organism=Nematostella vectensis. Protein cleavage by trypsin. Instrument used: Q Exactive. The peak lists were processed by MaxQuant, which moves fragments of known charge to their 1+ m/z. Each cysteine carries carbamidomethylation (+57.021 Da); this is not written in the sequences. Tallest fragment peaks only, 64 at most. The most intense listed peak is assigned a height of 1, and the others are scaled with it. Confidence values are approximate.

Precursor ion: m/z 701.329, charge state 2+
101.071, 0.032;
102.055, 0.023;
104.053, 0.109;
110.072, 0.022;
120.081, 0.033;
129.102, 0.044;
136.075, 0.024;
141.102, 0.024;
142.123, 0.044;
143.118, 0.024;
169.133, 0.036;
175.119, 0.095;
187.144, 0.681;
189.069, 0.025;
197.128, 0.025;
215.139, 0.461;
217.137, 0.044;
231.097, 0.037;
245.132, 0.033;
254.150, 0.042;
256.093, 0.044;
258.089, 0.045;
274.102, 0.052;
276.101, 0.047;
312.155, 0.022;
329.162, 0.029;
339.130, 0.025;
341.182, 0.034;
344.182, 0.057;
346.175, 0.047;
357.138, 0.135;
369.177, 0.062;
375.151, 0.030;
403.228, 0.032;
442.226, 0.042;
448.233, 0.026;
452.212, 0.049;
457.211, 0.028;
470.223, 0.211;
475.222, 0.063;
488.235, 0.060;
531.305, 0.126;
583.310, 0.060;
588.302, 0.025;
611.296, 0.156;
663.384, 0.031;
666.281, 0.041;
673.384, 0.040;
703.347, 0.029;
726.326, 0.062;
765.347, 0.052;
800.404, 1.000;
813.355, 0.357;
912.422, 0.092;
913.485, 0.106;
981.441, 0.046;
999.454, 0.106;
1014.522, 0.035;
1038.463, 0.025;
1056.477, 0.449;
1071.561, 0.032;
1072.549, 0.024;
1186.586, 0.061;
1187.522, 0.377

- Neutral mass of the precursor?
  1400.643 Da, which is the difference m/z − 1.00728 multiplied by 2.

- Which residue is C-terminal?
  Residue: arginine (R).

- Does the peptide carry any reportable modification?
  No, nothing to report.

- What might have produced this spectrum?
  TLMGSVSDYCIR
Reliability: 99%

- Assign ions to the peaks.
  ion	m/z
y1	175.119
y3	448.233
y4	611.296
y5	726.326
y6	813.355
y7	912.422
y8	999.454
y9	1056.477
y10	1187.522
b2	215.139
b3	346.175
y8-H2O	981.441
y9-H2O	1038.463
b2-H2O	197.128
a2	187.144
int. MG	189.069
int. LM-CO	217.137
int. LM	245.132
int. MGS-H2O	258.089
int. MGS	276.101
immonium M	104.053
immonium Y	136.075

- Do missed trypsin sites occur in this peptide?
  Missed cleavages: none.

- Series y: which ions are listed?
  y1, y3, y4, y5, y6, y7, y8, y9 and y10.

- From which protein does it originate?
  UspA domain-containing protein (NEMVEDRAFT_v1g246422, A7SNQ4), residues 131 to 142.